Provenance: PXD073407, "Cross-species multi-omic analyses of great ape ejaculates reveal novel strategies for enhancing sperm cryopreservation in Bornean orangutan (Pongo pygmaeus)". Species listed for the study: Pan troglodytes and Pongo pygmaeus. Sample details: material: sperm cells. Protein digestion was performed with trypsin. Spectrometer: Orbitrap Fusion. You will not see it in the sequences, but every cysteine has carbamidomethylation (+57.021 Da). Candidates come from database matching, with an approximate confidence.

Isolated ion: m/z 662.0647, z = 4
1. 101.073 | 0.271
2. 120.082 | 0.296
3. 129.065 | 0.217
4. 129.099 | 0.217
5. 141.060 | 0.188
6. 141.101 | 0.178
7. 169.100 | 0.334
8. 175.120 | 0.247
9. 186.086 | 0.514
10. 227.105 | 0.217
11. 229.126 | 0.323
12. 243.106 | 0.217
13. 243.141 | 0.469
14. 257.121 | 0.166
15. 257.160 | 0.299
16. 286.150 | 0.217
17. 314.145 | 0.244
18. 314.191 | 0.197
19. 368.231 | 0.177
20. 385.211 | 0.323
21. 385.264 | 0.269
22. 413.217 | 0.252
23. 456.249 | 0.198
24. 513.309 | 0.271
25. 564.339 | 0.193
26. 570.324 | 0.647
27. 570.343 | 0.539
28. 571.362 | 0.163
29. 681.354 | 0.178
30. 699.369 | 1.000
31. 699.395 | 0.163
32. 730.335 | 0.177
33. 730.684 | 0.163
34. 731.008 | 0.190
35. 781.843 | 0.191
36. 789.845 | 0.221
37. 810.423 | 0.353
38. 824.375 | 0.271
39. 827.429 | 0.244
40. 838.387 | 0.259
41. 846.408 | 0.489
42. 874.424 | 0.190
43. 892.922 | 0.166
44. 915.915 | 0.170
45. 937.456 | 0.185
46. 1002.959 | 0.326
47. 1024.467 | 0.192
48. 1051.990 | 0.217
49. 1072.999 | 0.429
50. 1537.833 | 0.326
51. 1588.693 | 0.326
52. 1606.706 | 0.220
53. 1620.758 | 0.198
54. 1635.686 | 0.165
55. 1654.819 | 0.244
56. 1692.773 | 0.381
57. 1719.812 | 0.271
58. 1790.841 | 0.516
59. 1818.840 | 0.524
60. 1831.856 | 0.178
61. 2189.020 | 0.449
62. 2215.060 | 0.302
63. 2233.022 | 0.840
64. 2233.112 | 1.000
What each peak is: -
Top hit: no confident match
Precursor neutral mass: 2644.230 Da